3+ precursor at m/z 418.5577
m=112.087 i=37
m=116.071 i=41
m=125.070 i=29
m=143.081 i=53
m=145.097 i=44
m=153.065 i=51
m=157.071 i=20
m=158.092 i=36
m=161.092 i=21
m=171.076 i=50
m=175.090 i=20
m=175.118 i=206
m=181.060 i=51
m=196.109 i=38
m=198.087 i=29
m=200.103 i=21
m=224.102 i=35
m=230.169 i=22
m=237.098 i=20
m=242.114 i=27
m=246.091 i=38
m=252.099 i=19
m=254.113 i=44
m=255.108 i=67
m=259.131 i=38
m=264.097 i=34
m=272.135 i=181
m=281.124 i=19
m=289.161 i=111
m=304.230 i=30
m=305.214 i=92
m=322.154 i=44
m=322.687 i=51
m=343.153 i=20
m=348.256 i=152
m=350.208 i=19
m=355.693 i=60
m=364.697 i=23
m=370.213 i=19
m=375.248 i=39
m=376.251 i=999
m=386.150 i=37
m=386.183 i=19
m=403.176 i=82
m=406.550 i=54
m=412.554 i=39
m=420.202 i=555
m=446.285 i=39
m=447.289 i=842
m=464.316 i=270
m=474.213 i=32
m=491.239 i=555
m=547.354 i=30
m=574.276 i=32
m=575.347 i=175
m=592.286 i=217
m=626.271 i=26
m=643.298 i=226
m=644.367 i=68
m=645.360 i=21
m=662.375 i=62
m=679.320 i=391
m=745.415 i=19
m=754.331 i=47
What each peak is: {"R-NH3 immonium": 112.087, "y1-NH3": 158.092, "y1": 175.118, "AQ internal": 200.103, "MN internal": 246.091, "y2-NH3": 272.135, "y2": 289.161, "cleaved tag": 305.214, "a1": 348.256, "b1": 376.251, "y3-NH3": 403.176, "p-H2O 3+": 412.554, "y3": 420.202, "b2": 447.289, "y4-NH3": 474.213, "y4": 491.239, "a3": 547.354, "y5-H2O": 574.276, "b3": 575.347, "y5": 592.286, "b4-H2O": 644.367, "b4": 662.375, "y6": 679.320, "b5-H2O": 745.415}
Top hit: [+304.2071]-AAQSTAMNR
Probability: 99%
Chemical formula: C44[13C]7H89N15[15N]2O17S; Calculated monoisotopic mass: 1252.6519 Da; Explained intensity: 73%; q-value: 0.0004; Protein: Vesicle-fusing ATPase (NSF, P46459); Taxon: Homo sapiens; Observed mass: 1252.651 Da; Order taken from the database: none

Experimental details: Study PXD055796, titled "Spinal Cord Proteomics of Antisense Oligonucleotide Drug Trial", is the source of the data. The sample derives from Homo sapiens. Sample details: run type: fraction series; material: spinal cord tissue; extract: high-pH reversed-phase peptide fraction; fraction: 60. Proteolysis: trypsin. Acquisition: HCD on Orbitrap Astral.